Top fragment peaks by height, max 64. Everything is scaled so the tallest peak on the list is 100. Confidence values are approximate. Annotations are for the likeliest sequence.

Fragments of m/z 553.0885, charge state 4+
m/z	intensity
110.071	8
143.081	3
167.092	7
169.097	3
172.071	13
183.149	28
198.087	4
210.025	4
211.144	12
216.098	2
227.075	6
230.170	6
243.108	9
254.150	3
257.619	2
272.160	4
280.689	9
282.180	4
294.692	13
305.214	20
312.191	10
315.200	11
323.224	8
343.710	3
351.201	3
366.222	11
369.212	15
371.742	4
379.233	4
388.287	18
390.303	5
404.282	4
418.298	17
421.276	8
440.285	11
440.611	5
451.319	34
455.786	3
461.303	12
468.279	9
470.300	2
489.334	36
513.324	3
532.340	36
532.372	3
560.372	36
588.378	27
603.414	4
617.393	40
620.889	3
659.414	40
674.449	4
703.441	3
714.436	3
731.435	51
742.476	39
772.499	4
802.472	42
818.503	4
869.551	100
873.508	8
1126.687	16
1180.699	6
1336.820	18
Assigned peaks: 451.319 y1, 588.378 y2, 294.692 y2^2, 659.414 y3, 772.499 y4, 869.551 y5, 513.324 y7^2, 1126.687 y8, 1336.820 y10, 418.298 b1, 489.334 b2, 560.372 b3, 617.393 b4, 731.435 b5, 802.472 b6, 873.508 b7, 390.303 a1, 532.372 a3, 703.441 a5, 143.081 int AA, 169.097 int AP, 172.071 int GN, 183.149 int PL-CO, 211.144 int PL, 243.108 int AGN, 254.150 int GVP, 272.160 int LTG, 282.180 int APL, 312.191 int PLT, 369.212 int PLTG, 468.279 int PLTGV, 110.071 immonium H, 305.214 intact tag
Best match: (tmtpro)-IAAGNAAPLTGVPIAHK(tmtpro) - high
Mods: a TMTpro tag on the N-terminus and a TMTpro tag on K17
Elemental formula: C88[13C]14H171N23[15N]4O26
Precursor error: +0.4 ppm
Cleavages seen: 14 of 16
Precursor neutral mass: 2208.325 Da

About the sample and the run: Proteins were proteolysed with trypsin. Instrument: Orbitrap Exploris 480. The peak lists were processed by MaxQuant, which moves fragments of known charge to their 1+ m/z.